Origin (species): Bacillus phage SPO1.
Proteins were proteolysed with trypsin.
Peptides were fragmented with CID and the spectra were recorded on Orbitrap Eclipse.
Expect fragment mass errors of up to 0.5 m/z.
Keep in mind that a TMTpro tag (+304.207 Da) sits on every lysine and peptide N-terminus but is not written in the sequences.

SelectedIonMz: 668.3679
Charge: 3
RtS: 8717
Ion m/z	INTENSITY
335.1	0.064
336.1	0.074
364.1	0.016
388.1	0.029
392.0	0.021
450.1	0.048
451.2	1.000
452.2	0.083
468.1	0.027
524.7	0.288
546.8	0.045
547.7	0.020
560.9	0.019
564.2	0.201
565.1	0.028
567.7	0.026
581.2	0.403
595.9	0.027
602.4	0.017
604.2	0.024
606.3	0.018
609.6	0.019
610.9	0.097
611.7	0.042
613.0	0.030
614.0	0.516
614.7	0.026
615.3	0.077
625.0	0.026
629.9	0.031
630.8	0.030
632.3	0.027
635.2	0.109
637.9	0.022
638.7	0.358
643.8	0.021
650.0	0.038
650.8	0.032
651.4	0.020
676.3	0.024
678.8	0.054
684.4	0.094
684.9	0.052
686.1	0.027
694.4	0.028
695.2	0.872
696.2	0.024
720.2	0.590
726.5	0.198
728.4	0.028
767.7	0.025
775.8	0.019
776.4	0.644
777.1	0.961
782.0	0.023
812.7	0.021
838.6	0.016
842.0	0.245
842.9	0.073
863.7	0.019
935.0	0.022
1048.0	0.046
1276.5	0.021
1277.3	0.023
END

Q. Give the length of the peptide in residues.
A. Peptide length = 12 residues.

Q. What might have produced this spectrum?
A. {"TDNADNLIDLYK": 0.99}

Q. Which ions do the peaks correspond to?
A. 451.2 y1 | 452.2 y1 M+1 | 468.1 b6++ | 524.7 b7++ | 581.2 b8++ | 614.0 y2 | 635.2 b3 | 638.7 b9++ | 684.9 y9++ | 695.2 b10++ | 777.1 b11++ | 842.0 y4 | 842.9 y4 M+1 | 1276.5 b9

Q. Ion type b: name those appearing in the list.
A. b3, b6, b7, b8, b9, b10 and b11.

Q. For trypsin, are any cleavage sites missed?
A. None.